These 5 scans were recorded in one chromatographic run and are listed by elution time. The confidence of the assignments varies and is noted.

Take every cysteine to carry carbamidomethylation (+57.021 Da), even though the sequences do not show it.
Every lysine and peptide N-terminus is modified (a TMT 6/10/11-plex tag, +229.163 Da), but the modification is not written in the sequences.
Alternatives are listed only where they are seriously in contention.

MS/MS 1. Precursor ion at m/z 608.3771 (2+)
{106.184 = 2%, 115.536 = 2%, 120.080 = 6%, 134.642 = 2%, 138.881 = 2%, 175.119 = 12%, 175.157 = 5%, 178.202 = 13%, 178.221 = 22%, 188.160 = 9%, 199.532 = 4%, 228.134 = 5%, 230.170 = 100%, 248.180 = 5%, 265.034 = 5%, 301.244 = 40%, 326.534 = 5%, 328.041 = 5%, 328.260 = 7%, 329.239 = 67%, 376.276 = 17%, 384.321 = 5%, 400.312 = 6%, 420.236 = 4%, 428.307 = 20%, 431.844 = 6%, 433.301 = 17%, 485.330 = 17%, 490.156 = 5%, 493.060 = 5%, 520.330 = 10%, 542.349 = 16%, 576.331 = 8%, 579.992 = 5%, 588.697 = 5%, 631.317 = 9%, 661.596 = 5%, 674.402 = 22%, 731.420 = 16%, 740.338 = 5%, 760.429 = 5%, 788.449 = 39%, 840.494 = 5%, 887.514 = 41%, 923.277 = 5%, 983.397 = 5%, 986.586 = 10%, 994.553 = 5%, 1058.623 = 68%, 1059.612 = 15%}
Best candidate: VVGGPGSGK
Reliability: very strong, 99%
Competing matches: none
PTMs: only the fixed ones
Molecular formula: C48[13C]8H96N12[15N]2O15
Precursor neutral mass: 1214.740 Da
Order not fixed by the main ion series: P5-G6
Annotation:
230.170  tag ion
301.244  a1
329.239  b1
376.276  y1
400.312  a2
428.307  b2
433.301  y2
485.330  b3
520.330  y3
542.349  b4
674.402  y5
731.420  y6
788.449  y7
887.514  y8

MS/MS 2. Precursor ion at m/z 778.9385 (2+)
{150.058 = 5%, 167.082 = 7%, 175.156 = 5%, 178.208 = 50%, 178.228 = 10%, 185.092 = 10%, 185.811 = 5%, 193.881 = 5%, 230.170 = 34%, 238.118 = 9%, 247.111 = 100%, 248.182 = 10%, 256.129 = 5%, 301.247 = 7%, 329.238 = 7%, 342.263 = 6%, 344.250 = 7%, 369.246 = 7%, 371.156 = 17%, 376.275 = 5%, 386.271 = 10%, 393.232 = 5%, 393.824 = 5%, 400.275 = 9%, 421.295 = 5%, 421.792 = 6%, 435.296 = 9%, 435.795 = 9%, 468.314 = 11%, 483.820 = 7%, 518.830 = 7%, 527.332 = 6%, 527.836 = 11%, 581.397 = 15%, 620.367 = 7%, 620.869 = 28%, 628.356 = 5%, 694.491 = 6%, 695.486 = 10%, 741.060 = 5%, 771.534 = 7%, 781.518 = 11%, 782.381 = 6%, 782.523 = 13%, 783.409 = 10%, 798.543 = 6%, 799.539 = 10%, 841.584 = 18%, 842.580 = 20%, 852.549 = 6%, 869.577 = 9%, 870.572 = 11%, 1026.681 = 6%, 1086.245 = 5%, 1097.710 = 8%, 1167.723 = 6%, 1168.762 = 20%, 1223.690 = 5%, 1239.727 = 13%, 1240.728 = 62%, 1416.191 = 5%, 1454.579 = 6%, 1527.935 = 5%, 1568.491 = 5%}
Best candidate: RVIISAPSADAPM
Reliability: very strong, 99%
Competing matches: none
PTMs: only the fixed ones
Molecular formula: C65[13C]4H118N17[15N]O20S
Precursor neutral mass: 1555.862 Da
Order not fixed by the main ion series: V2-S5, A9-D10
Annotation:
150.058  y1
230.170  tag ion
238.118  internal SAP-H2O
247.111  y2
256.129  internal SAP
371.156  internal PSAD
386.271  b1
435.296  b6^2+
435.795  b6^2+ iso1
468.314  b2-NH3
483.820  b7^2+
518.830  b8-NH3^2+
527.332  b8^2+
581.397  b3-NH3
620.367  b10^2+
694.491  b4-NH3
781.518  b5-NH3
798.543  b5
841.584  a6
852.549  b6-NH3
869.577  b6
1239.727  b10

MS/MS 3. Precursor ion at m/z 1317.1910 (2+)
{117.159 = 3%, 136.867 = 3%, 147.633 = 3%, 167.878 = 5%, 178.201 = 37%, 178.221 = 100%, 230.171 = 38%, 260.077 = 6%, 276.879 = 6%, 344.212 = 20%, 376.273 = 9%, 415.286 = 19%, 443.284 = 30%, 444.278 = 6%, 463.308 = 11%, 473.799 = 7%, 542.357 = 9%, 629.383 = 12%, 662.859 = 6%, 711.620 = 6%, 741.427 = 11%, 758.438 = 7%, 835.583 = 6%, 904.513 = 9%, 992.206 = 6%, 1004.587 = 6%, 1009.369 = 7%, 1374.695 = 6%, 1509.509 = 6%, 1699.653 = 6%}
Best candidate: NVVSQFVSSMSASADVLAM[+15.9949]SK isolated at M+1
Reliability: weak, 60%
Competing matches: NVVSQFVSSM[+15.9949]SASADVLAMSK isolated at M+1 [very weak, 30%]
These differ only in where the modification sits.
Precursor neutral mass: 2632.367 Da (M+1 peak)
Annotation (top candidate):
230.171  tag ion
344.212  b1
376.273  y1
415.286  a2
443.284  b2
463.308  y2
542.357  b3
629.383  b4
662.859  y11^2+
904.513  b6

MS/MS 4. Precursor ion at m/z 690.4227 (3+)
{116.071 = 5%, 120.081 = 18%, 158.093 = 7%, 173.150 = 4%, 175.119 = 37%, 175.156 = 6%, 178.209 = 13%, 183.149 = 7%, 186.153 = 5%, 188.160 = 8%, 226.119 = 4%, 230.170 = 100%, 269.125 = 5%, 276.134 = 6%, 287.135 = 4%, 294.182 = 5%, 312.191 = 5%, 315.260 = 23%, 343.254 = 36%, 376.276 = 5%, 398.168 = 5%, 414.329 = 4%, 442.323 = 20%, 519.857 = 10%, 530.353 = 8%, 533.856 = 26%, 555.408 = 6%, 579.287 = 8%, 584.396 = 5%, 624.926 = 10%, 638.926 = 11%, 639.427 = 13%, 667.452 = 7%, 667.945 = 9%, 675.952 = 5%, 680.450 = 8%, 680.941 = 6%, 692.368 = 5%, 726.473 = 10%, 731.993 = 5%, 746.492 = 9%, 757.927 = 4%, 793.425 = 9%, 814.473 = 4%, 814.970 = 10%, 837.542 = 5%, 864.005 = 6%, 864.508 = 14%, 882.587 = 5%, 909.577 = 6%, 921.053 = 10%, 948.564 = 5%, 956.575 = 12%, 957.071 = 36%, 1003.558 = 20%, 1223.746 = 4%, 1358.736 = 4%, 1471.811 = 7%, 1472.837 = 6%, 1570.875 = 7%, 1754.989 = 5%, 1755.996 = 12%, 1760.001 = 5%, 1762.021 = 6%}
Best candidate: LVIN[-17.0265]GKPITIFQER
Reliability: moderate, 75%
Competing matches: anything else [very weak, 25%]
Precursor neutral mass: 2068.246 Da
Annotation:
120.081  immonium F
158.093  y1-NH3
175.119  y1
230.170  tag ion
287.135  y2-NH3
294.182  internal PIT-H2O
312.191  internal PIT
315.260  a1
343.254  b1
414.329  a2
442.323  b2
533.856  b6^2+
555.408  b3
579.287  y4
638.926  b8^2+
639.427  b8^2+ iso1
680.450  b9-H2O^2+
680.941  b9-NH3^2+
692.368  y5
757.927  y11^2+
793.425  y6
814.473  y12^2+
864.005  y13^2+
1003.558  y8

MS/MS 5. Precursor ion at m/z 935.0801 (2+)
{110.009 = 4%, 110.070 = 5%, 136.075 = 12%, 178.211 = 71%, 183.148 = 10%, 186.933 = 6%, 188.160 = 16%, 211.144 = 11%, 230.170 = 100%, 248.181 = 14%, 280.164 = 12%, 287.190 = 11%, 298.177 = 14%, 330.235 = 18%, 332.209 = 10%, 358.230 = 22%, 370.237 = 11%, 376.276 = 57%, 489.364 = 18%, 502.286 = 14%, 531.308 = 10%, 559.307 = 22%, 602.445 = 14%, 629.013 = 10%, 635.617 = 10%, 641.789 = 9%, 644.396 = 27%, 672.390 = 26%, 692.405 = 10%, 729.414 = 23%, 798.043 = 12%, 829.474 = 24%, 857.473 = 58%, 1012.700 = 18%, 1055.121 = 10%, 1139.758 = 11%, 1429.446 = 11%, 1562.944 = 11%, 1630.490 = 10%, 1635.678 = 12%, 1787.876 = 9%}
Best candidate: GASGGIGQPLSLLLK
Reliability: very strong, 99%
Competing matches: none
PTMs: only the fixed ones
Molecular formula: C79[13C]8H151N19[15N]2O23
Precursor neutral mass: 1868.146 Da
Order not fixed by the main ion series: S3-G4, P9-L12
Annotation:
230.170  tag ion
287.190  b1
298.177  internal PLS
330.235  a2
358.230  b2
376.276  y1
489.364  y2
502.286  b4
531.308  a5
559.307  b5
602.445  y3
644.396  a6
672.390  b6
729.414  b7
829.474  a8
857.473  b8
1012.700  y7

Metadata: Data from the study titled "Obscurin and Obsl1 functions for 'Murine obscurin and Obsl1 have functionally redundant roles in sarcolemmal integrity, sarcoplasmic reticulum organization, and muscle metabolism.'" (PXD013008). Sample source (organism): Mus musculus. Sample details: run type: fraction series; material: soleus muscle. Protein digestion was performed with trypsin. Spectra from LTQ Orbitrap Elite, fragmentation method HCD.